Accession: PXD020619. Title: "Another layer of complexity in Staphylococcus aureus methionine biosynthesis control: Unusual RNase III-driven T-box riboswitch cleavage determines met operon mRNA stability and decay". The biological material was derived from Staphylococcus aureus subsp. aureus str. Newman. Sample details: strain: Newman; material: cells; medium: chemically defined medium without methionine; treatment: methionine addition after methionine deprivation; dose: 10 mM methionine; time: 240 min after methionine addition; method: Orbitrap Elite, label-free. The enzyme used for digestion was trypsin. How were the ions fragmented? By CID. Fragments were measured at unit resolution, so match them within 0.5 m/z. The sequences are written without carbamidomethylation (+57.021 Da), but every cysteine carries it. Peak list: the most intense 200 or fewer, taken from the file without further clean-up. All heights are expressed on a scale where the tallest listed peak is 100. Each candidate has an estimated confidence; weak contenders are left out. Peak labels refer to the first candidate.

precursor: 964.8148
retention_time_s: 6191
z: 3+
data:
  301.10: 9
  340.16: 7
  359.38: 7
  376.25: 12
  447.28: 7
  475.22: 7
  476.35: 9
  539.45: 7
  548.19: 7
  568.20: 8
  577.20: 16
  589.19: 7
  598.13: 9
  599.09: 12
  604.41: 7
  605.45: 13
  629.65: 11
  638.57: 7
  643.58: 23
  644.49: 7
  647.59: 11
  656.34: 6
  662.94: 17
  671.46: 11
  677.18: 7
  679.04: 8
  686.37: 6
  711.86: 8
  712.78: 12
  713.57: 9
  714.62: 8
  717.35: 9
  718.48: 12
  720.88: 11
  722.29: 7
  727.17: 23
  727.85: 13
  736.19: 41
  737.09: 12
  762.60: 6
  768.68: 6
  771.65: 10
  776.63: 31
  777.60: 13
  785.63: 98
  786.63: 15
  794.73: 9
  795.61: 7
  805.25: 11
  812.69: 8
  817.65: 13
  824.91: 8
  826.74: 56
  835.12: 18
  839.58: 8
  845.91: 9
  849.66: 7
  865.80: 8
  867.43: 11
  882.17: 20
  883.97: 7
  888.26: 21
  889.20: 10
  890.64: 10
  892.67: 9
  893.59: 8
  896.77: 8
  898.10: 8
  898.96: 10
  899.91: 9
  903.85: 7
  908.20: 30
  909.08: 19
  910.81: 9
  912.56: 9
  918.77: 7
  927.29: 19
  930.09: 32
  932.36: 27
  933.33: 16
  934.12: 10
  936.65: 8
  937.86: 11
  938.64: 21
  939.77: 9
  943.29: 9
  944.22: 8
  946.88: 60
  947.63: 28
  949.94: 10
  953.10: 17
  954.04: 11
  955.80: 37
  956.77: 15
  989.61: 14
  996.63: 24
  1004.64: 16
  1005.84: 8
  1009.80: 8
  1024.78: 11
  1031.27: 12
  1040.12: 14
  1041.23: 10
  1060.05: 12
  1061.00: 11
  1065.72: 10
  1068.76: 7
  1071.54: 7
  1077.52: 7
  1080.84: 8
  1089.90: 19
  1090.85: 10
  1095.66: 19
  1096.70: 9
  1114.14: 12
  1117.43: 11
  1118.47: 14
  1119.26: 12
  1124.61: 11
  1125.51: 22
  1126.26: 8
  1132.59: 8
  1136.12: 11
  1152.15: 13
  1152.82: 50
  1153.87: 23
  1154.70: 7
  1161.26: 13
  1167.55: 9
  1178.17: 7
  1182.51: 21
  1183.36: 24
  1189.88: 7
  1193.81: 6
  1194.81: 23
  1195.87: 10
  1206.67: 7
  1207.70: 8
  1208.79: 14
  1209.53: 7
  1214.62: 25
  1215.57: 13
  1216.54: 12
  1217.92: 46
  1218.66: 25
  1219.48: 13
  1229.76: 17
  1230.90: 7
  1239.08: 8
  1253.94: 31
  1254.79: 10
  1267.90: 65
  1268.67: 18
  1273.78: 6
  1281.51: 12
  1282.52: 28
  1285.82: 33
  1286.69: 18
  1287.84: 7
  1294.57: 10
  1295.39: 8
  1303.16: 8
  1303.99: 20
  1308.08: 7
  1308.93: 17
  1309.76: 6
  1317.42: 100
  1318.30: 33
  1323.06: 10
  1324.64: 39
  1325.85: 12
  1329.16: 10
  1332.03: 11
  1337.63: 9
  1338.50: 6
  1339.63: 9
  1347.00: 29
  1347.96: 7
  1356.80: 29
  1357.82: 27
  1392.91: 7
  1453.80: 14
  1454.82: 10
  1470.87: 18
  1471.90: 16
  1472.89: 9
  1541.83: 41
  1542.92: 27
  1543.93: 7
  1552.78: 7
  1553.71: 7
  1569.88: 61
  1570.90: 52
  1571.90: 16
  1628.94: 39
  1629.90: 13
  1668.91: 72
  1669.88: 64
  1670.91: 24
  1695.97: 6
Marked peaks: 359.38 y3 +VKL; 643.58 y6 +ANV; 996.63 y10; 1152.82 y11 +R; 1324.64 y13 +GD; 662.94 y13^2; 1453.80 y14 +E; 826.74 y16^2 +VV; 1040.12 y19^2 +E(na)FE; 1089.90 y20^2 +V; 1217.92 y23^2 +GQA; 1282.52 y24^2 +E; 1347.00 y25^2 +E; 1161.26 b22^2; 1317.42 b25^2 +NVV; 1125.51 y21^2 or b21^2; 1267.90 y12 or b24^2; 1153.87 y11+i; 1454.82 y14+i
Call: SLEEGQAVEFEVVEGDRGPQAANVVKL with a sodium ion in place of a proton (+21.982 Da); the site is not settled
ID confidence: very likely, 90%
Protein match: Cold shock protein CspA (cspA, Q7A2R8)